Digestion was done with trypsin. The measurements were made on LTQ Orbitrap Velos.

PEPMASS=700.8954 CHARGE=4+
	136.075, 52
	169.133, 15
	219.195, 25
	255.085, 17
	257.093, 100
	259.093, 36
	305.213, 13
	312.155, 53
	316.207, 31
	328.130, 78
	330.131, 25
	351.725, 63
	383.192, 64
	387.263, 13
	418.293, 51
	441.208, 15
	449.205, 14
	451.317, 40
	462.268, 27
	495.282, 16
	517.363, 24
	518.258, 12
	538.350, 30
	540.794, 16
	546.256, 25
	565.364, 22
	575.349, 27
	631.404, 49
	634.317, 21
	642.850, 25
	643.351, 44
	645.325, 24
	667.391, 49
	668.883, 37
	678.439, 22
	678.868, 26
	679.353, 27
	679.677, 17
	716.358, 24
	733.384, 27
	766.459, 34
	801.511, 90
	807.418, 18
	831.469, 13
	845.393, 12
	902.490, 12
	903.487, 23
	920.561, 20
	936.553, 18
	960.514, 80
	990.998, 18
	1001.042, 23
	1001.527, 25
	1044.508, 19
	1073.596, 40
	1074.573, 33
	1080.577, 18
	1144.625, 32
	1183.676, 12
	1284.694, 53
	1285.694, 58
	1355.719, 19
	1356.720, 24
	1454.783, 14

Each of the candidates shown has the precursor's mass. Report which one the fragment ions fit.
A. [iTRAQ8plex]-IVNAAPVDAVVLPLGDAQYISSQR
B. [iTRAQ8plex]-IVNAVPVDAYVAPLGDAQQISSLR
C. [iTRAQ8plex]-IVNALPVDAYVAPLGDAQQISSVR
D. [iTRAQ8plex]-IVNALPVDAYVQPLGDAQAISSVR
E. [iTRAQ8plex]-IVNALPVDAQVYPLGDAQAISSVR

Final answer: B, [iTRAQ8plex]-IVNAVPVDAYVAPLGDAQQISSLR. Matched b and y ion counts: 3 for A, 14 for B, 3 for C, 4 for D and 4 for E.

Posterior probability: 0.99
Fragment assignments: 136.075 [imm Y], 305.213 [whole tag], 312.155 [internal PVD], 383.192 [internal PVDA], 418.293 [b1], 449.205 [internal VDAY], 462.268 [y4], 517.363 [b2], 546.256 [internal PVDAY], 575.349 [y5], 631.404 [b3], 642.850 [y12++], 645.325 [internal PVDAYV], 801.511 [b5], 831.469 [y7], 902.490 [y8], 1074.573 [y10], 1183.676 [b9], 1284.694 [y12], 1285.694 [y12 isotope], 1355.719 [y13], 1356.720 [y13 isotope], 1454.783 [y14]